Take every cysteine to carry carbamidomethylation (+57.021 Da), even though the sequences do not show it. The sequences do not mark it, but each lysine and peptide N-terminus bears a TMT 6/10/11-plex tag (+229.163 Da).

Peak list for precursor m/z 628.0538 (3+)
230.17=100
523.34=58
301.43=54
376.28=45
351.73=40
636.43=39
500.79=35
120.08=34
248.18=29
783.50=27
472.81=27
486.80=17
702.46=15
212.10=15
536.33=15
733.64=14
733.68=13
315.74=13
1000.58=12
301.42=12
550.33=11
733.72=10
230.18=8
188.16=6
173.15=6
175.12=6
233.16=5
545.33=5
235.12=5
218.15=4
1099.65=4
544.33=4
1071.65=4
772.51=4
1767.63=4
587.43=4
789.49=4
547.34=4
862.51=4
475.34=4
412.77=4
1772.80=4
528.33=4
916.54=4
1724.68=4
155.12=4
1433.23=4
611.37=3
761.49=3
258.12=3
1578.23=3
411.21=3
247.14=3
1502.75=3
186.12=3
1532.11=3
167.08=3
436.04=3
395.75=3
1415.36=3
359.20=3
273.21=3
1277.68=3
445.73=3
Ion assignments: 376.28 = y1 +K | 523.34 = y2 +F | 636.43 = y3 +L | 783.50 = y4 +F | 547.34 = y7(2+) +PNV | 587.43 = b1 +K | 702.46 = b2 +D | 351.73 = b2(2+) | 789.49 = b3 +S | 1000.58 = b5 +PN | 500.79 = b5(2+) | 1099.65 = b6 +V | 550.33 = b6(2+) | 761.49 = a3 | 1071.65 = a6 | 212.10 = int PN | 247.14 = int VF | 120.08 = immonium F | 230.17 = cleaved tag
Peptide call: KDSPNVFLFK [99%]
Mods: only the fixed ones; Cleavages seen: 8 of 9; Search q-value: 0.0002; Protein: Cannabinoid receptor 1 (Cnr1, P47746); Taxon: Mus musculus; Residues the ladder does not order: P4-N5

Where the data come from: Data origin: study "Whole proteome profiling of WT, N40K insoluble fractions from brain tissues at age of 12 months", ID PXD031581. The sample is from Mus musculus. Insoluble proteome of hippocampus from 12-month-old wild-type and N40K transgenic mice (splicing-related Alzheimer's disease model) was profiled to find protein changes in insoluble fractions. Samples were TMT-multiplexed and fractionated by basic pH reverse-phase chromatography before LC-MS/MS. Conditions of this sample: run type: fraction series; material: hippocampus; time: 12 months of age; extract: RIPA-insoluble fraction (8 M urea, 2% SDS); tmt mix: wild type and N40K transgenic; fraction: 33. Digestion: trypsin. The instrument was Q Exactive HF, and the fragmentation method was HCD.